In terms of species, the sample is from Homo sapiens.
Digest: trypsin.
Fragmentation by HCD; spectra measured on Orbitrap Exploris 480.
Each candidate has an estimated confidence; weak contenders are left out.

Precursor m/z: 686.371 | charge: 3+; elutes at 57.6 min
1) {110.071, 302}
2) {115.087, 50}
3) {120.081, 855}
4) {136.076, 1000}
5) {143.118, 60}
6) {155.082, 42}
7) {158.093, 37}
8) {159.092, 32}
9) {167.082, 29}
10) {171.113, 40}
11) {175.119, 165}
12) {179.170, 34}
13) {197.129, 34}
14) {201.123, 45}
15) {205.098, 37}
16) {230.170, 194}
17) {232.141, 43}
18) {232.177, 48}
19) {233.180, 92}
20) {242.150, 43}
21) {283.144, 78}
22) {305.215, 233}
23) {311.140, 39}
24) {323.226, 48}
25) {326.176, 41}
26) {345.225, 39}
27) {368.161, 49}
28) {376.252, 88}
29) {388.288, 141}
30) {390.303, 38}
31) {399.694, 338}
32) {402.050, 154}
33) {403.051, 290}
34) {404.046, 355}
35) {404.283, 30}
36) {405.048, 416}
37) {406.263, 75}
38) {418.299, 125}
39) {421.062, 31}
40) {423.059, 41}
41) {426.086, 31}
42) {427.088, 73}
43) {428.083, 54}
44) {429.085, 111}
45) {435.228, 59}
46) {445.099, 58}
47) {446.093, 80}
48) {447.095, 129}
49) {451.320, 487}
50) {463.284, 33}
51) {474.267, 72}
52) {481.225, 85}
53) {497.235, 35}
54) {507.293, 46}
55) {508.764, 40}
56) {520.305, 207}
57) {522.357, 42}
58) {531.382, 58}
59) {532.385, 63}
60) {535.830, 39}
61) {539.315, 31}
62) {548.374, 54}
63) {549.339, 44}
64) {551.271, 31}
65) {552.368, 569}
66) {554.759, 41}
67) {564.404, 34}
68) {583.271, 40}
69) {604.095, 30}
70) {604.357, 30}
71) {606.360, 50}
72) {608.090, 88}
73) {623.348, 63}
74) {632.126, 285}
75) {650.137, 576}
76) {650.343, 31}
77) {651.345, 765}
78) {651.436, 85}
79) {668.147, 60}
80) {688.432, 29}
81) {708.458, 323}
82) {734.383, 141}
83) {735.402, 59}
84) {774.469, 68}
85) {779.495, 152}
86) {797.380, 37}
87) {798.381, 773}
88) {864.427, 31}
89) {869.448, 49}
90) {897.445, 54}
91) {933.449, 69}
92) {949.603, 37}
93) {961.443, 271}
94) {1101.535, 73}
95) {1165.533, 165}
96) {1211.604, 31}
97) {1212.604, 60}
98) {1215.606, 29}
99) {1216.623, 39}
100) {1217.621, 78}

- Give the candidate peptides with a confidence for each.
  (tmtpro)-TGGMM(ox)YFGLAGVTK(tmtpro) - confident

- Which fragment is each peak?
  immonium F (120.08), immonium Y (136.08), GL-CO internal (143.12), GL internal (171.11), VT internal (201.12), FG internal (205.10), GLA internal (242.15), YF-CO internal (283.14), whole tag (305.22), YF internal (311.14), YFG internal (368.16), b1+ (406.26), y1+ (451.32), b2+ (463.28), b3+ (520.31), y2+ (552.37), a4+ (623.35), b4+ (651.35), y3+ (651.44), y4+ (708.46), b5-CH4SO+ (734.38), y5+ (779.50), b5+ (798.38), b6-CH4SO+ (897.45), a6+ (933.45), y7+ (949.60), b6+ (961.44), b8-CH4SO+ (1101.54), b8+ (1165.53)

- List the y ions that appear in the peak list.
  y1, y2, y3, y4, y5 and y7.

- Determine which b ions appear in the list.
  b1, b2, b3, b4, b5, b6 and b8.

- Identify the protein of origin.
  Disco-interacting protein 2 homolog B (DIP2B, Q9P265), residues 758 to 771.

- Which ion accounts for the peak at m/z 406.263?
  The identity of the m/z 406.263 peak is b1+: the first residue (T), charge 1+.